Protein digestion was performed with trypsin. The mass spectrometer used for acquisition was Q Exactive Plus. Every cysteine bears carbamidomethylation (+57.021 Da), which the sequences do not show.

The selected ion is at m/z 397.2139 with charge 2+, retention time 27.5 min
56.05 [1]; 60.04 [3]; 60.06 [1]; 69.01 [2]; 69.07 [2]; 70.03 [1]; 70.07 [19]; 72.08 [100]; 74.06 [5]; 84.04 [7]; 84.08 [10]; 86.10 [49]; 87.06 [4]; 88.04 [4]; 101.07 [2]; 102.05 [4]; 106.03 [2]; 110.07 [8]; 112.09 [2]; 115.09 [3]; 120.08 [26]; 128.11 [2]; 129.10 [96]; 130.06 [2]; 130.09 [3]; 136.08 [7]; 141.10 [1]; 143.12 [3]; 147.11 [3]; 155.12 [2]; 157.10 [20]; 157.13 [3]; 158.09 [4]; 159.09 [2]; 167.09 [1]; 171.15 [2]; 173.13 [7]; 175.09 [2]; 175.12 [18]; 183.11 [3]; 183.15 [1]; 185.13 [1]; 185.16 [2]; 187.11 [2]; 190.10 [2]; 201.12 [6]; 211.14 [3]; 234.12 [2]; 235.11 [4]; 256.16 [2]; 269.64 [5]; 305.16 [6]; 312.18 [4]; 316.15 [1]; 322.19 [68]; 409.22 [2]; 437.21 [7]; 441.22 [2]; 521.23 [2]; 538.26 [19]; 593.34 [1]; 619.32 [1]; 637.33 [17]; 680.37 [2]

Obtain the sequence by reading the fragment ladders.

With m/z 397.2139 and charge 2+, the precursor has a neutral mass of 792.413 Da.

y ions: C-terminus first, starting mass water plus a proton (19.018):
y1 175.12: +156.10 = R
y2 322.19: +147.07 = F
y3 437.21: +115.02 = D
y4 538.26: +101.05 = T
y5 637.33: +99.07 = V
The last y ion falls 156.09 short of MH+, which corresponds to a mass that would fit R, or G + V

Take a proton (1.007) as the start and read the b series from the N-terminus:
b? 157.10: +156.09 = a mass that would fit R, or G + V
b? 256.16: +99.06 = V

That gives {156.09}VTDFR; these steps do not settle the rest.

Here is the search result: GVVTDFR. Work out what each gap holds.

156.09: GV, 156.090 by calculation
Calculated mass 792.413 Da; observed 792.413 Da.

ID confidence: high, 99%
Annotated peaks:
mz,ion
72.08,imm. V
74.06,imm. T
88.04,imm. D
112.09,imm. R-NH3
120.08,imm. F
129.10,a2
157.10,b2
158.09,y1-NH3
173.13,int(VT-CO)
175.12,y1
183.11,int(VT-H2O)
201.12,int(VT)
256.16,b3
305.16,y2-NH3
316.15,int(VTD)
322.19,y2
437.21,y3
521.23,y4-NH3
538.26,y4
637.33,y5